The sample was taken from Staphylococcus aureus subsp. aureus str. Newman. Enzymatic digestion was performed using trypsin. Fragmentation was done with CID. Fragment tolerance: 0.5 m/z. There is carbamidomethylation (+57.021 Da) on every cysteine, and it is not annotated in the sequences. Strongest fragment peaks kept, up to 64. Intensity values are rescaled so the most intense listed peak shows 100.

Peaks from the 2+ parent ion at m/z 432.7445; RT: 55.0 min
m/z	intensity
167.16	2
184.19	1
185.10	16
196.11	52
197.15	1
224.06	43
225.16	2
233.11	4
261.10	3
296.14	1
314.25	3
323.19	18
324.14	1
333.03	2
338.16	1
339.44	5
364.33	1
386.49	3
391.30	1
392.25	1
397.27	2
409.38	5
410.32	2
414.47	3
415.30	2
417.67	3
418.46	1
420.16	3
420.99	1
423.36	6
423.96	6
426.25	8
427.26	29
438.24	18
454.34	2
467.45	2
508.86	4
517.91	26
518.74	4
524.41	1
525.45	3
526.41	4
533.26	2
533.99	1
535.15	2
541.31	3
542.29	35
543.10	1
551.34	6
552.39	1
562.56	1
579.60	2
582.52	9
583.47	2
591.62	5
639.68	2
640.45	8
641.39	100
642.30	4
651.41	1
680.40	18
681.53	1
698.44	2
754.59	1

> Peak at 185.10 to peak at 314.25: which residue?
gap=129.15; residue=glutamate (E); residue mass=129.04

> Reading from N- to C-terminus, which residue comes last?
Arginine (R)

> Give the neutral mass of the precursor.
863.474 Da, which is the difference m/z − 1.00728 multiplied by 2.

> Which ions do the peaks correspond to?
y1 +R(+10.01) at 185.10; y2 +E at 314.25; y3 +L at 427.26; y4 +V at 526.41; y5 +D at 641.39; b2 +K(+8.01)S at 224.06; b4 +DV at 438.24; b5 +L at 551.34; b6 +E at 680.40; b4-H2O at 420.16; a2 at 196.11; b5 13C at 552.39; y5 13C at 642.30; b6 13C at 681.53

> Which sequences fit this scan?
K(+8.01)SDVLER(+10.01)
Probability: 90%
Could also be: none

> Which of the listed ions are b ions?
b2, b4, b5 and b6.

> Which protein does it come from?
HAD family hydrolase (NWMN_0535, A0A0H3K784), residues 116 to 122.

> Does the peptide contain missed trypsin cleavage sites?
None.